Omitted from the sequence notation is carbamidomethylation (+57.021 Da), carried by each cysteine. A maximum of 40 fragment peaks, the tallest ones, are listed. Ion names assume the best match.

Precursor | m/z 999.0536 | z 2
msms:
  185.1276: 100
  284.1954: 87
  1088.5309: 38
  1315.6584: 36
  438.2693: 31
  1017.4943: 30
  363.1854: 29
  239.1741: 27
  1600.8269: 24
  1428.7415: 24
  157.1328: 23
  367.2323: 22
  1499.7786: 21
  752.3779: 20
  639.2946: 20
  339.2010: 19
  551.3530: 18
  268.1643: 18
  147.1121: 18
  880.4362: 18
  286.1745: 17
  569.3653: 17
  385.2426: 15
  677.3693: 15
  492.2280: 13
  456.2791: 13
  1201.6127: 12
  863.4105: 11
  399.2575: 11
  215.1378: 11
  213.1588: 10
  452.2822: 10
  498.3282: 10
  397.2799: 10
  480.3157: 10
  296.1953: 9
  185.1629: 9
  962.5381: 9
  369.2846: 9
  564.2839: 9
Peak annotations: y1 = 147.1121; a2 = 157.1328; b2 = 185.1276; VL-CO internal = 185.1629; VL internal = 213.1588; LT internal = 215.1378; LTA-H2O internal = 268.1643; b3 = 284.1954; LTA internal = 286.1745; y3 = 363.1854; a4 = 369.2846; AVLT internal = 385.2426; b4 = 397.2799; LTAI internal = 399.2575; b5-H2O = 480.3157; y4 = 492.2280; b5 = 498.3282; b6-H2O = 551.3530; b6 = 569.3653; y5 = 639.2946; y6 = 752.3779; y7-NH3 = 863.4105; y7 = 880.4362; y8 = 1017.4943; y9 = 1088.5309; y10 = 1201.6127; y11 = 1315.6584; y12 = 1428.7415; y13 = 1499.7786; y14 = 1600.8269
Possible identities:
  LAVLTAINIAHQLFESEK: 99%
Monoisotopic mass: 1996.0993 Da; Bonds covered: 15 of 17; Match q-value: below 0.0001; Neutral mass: 1996.093 Da; Stretches of unproven order: L1-A2, S16-E17

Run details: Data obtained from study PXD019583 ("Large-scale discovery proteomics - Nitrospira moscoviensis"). Material from Nitrospira moscoviensis was analysed. The sample: run type: fraction series; strain: M-1; genome: NZ_CP011801.1; material: cells; medium: NOB mineral salts medium with nitrite; setting: membrane bioreactor, steady state; extract: soluble protein fraction, high pH reversed-phase fractionated; fraction: high pH fraction 8. The proteins had been digested by trypsin. Data were collected on Q Exactive.